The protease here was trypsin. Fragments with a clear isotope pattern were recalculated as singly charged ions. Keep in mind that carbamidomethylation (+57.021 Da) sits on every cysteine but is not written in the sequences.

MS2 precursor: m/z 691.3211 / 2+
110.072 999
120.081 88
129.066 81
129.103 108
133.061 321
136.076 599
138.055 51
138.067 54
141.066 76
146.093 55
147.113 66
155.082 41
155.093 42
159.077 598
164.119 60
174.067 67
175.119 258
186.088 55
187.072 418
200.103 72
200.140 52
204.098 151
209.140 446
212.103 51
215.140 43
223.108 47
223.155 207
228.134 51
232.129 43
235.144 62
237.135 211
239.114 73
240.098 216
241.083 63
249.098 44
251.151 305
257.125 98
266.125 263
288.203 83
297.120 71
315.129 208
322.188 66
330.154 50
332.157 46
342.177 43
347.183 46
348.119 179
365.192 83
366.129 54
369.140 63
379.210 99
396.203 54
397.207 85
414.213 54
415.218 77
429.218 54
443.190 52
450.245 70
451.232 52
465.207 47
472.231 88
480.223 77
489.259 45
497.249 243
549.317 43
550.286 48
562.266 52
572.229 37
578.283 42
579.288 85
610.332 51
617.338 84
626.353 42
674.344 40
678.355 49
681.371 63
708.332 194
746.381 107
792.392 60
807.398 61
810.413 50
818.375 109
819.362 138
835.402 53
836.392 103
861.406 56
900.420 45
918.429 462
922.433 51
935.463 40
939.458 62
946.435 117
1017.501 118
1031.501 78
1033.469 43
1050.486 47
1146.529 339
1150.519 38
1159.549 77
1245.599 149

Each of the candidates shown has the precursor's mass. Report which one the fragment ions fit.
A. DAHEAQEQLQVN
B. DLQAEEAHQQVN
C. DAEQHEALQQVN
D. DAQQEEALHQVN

Option D.

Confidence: 0.99
Peaks accounted for:
mz,ion
133.061,y1
232.129,y2
497.249,y4
610.332,y5
681.371,y6
810.413,y7
939.458,y8
187.072,b2
315.129,b3
443.190,b4
572.229,b5
1150.519,b10
342.177,y3-H2O
480.223,y4-NH3
922.433,y8-NH3
1050.486,y9-NH3
297.120,b3-H2O
159.077,a2
322.188,internal ALH
365.192,internal HQV
379.210,internal LHQ
450.245,internal ALHQ
451.232,internal EALH
110.072,imm H